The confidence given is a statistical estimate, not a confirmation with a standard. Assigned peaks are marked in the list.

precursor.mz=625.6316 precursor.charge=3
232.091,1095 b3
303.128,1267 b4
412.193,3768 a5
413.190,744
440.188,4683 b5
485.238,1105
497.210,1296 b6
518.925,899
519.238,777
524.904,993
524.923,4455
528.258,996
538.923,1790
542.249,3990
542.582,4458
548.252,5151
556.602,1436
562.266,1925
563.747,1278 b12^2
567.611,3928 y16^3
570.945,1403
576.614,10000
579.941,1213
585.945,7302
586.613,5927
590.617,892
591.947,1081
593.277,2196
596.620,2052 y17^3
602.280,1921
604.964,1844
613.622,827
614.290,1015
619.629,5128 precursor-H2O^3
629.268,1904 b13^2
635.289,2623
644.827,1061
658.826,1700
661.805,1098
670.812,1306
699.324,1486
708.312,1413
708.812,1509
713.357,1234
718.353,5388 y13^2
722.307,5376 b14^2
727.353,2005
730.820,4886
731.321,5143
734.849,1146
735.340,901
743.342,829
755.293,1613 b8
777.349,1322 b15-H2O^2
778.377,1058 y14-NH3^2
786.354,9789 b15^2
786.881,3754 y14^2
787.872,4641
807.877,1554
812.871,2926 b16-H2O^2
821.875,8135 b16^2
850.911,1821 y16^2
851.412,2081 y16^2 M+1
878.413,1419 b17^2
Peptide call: SSGAHGEEGSARMWKALT (0.99)
PTMs: none
Intensity explained: 42%
Backbone bonds with an ion: 13 of 17
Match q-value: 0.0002
Source protein: Cytochrome c oxidase subunit 6A1, mitochondrial (Cox6a1, P43024)
Protein positions: 27-44
Species: Mus musculus
Residues the ladder does not order: G9-R12

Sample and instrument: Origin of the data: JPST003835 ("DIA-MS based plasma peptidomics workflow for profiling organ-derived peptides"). The sample is from Mus musculus. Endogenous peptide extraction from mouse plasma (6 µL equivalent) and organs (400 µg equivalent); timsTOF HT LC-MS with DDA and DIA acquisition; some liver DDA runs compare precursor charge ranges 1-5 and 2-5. Experimental condition: material: kidney; extract: endogenous peptide extract. Data were acquired on peptides that had not been treated with a protease. Run on timsTOF HT.